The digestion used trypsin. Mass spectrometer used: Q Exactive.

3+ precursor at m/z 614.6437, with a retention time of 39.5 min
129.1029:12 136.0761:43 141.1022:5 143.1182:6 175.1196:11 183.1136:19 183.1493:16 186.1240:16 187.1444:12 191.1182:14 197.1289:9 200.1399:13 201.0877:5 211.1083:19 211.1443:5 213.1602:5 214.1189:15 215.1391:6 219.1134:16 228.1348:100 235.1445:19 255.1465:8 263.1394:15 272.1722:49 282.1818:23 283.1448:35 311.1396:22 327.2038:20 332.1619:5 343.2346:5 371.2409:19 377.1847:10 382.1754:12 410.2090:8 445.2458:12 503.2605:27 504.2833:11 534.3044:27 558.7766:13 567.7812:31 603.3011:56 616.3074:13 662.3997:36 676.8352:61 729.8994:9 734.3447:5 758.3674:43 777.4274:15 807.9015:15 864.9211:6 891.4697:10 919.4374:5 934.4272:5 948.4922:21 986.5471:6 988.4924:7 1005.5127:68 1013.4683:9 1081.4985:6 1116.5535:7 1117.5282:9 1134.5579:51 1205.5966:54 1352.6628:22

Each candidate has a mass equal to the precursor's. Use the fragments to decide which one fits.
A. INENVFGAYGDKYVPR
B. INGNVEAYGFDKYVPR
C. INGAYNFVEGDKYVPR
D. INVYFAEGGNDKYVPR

Answer: D (INVYFAEGGNDKYVPR). Match counts for b and y ions: 10 for A, 10 for B, 10 for C and 22 for D.

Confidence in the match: 0.99
What each peak is: 175.1196 y1, 272.1722 y2, 371.2409 y3, 186.1240 y3^2, 534.3044 y4, 662.3997 y5, 777.4274 y6, 891.4697 y7, 948.4922 y8, 1005.5127 y9, 503.2605 y9^2, 1134.5579 y10, 567.7812 y10^2, 1205.5966 y11, 603.3011 y11^2, 1352.6628 y12, 676.8352 y12^2, 758.3674 y13^2, 807.9015 y14^2, 864.9211 y15^2, 228.1348 b2, 327.2038 b3, 255.1465 y2-NH3, 988.4924 y9-NH3, 1116.5535 y10-H2O, 1117.5282 y10-NH3, 558.7766 y10-H2O^2, 211.1083 b2-NH3, 934.4272 b9-NH3, 200.1399 a2, 191.1182 internal FA-CO, 197.1289 internal VP, 201.0877 internal AE, 214.1189 internal NV, 219.1134 internal FA, 235.1445 internal VY-CO, 263.1394 internal VY, 283.1448 internal YF-CO, 311.1396 internal YF, 377.1847 internal NVY, 382.1754 internal YFA, 410.2090 internal VYF, 136.0761 imm. Y